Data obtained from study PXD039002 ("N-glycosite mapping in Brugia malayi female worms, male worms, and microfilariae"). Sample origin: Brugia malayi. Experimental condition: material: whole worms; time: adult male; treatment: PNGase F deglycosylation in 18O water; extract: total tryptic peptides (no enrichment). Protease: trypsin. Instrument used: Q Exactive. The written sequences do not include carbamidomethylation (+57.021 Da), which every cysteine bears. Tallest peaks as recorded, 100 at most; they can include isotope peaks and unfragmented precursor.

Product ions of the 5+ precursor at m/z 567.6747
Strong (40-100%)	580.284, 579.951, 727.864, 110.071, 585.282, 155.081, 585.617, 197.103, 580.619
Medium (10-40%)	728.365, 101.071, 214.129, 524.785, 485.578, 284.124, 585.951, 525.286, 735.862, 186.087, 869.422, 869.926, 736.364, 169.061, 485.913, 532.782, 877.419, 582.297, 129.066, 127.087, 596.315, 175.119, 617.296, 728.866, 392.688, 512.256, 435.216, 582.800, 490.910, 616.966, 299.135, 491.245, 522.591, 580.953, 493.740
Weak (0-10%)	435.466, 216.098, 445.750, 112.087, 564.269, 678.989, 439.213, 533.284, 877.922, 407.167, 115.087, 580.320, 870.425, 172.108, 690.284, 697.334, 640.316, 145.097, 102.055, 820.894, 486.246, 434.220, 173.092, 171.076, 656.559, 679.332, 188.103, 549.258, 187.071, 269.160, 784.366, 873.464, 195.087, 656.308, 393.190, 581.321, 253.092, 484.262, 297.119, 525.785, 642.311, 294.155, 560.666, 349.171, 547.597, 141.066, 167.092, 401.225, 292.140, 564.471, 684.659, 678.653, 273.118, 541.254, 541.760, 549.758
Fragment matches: 580.284: y18³⁺ M+1; 579.951: y18³⁺; 727.864: y15²⁺; 110.071: Imm-H; 155.081: int PG; 197.103: b2-NH3; 580.619: y18³⁺ M+2; 728.365: y15²⁺ M+1; 101.071: Imm-Q; 214.129: b2; 524.785: y11²⁺; 485.578: y15³⁺; 284.124: int PGE; 525.286: y11²⁺ M+1; 186.087: int GQ; 869.422: y18²⁺; 869.926: y18²⁺ M+1; 169.061: int GE-H2O; 485.913: y15³⁺ M+1; 582.297: y12²⁺; 127.087: int PG-CO; 175.119: y1; 728.866: y15²⁺ M+2; 392.688: b8²⁺; 512.256: b5; 582.800: y12²⁺ M+1; 299.135: int P[Oxidation]GQ; 580.953: y18³⁺ M+3; 216.098: int SQ; 445.750: y9²⁺; 112.087: Imm-R-NH3; 564.269: precursor-NH3⁵⁺; 407.167: int PGHD; 580.320: y6; 870.425: y18²⁺ M+2; 697.334: b7; 640.316: b6; 102.055: Imm-E; 820.894: y17²⁺; 486.246: y15³⁺ M+2; 434.220: y13³⁺; 171.076: int P[Oxidation]G; 679.332: y14²⁺; 188.103: int SQ-CO; 549.258: b11²⁺; 187.071: int GE; 784.366: b8; 873.464: y9-NH3; 195.087: int GH; 393.190: b8²⁺ M+1; 581.321: y6 M+1; 253.092: int HD; 484.262: a5; 525.785: y11²⁺ M+2; 642.311: y13-NH3²⁺; 349.171: b7²⁺; 547.597: y17³⁺; 167.092: int GH-CO; 292.140: int PGH; 564.471: precursor-NH3⁵⁺ M+1; 273.118: int QGS; 549.758: b11²⁺ M+1
First choice: GRP[Oxidation]GQQGSQGQPGEPGHDGTPGRPGPPGR
Confidence: moderate
Observed mass: 2833.337 Da